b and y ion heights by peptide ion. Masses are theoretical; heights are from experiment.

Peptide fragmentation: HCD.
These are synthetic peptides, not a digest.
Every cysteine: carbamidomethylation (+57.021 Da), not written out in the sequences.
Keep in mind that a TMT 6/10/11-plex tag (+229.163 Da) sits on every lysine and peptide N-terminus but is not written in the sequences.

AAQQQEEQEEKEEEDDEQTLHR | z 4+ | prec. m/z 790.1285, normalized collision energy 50
[175.12 310] y1
[301.21 590] b1
[312.18 110] y2
[372.24 1000] b2
[425.26 60] y3
[500.30 720] b3
[526.31 70] y4
[628.36 210] b4
[654.37 50] y5
[756.42 60] b5
[783.41 80] y6
[885.46 30] b6
[898.44 50] y7
[1013.46 20] y8
[1014.51 10] b7
[1142.51 10] y9

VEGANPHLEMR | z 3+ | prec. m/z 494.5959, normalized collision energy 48
[175.12 600] y1
[306.16 840] y2
[329.24 460] b1
[343.18 160] y5²⁺
[391.70 20] y6²⁺
[435.20 230] y3
[458.28 570] b2
[515.30 1000] b3
[548.29 630] y4
[586.34 620] b4
[685.35 190] y5
[700.38 500] b5
[782.40 100] y6

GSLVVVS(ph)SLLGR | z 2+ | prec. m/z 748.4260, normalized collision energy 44
[175.12 590] y1
[232.14 140] y2
[287.19 180] b1
[345.22 110] y3
[374.22 370] b2
[458.31 80] y4
[487.31 620] b3
[545.34 80] y5
[586.38 1000] b4
[685.44 630] b5
[784.51 80] b6